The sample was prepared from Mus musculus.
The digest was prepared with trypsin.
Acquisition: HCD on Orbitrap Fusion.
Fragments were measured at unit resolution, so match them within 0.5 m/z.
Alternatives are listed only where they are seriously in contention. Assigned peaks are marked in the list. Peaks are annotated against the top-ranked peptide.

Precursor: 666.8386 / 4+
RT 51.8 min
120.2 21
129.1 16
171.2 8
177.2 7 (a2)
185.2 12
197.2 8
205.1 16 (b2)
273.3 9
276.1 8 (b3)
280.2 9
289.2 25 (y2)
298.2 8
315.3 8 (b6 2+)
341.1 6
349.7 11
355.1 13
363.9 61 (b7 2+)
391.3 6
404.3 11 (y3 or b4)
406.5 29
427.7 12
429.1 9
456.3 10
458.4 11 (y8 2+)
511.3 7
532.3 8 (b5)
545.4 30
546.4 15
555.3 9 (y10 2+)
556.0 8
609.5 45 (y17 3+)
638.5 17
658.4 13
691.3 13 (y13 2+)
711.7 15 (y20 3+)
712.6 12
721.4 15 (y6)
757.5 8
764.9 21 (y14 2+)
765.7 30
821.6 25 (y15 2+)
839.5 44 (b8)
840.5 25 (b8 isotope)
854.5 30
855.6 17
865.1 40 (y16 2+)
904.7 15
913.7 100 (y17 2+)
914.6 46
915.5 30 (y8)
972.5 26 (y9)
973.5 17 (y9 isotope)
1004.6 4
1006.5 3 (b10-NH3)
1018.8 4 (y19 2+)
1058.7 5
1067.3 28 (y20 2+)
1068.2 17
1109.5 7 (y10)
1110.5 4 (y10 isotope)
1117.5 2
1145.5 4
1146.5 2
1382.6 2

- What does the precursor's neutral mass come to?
  Computed: 2663.325 Da. Method: (m/z − 1.00728) × 4.

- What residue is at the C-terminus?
  R, that is, arginine.

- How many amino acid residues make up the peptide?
  25 residues in total.

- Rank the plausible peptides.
  FGAQKPPIPSLFSGQHGPPPYGDNR (near certain)

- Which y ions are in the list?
  y2, y6, y8, y9, y10, y13, y14, y15, y16, y17, y19 and y20.

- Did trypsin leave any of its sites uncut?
  No missed cleavages.

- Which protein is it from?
  Death-inducer obliterator 1 (Dido1, Q8C9B9), residues 1813 to 1837.

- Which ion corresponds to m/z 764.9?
  Ion y14 2+ is the peak at m/z 764.9: the last 14 residues (FSGQHGPPPYGDNR), charge 2+.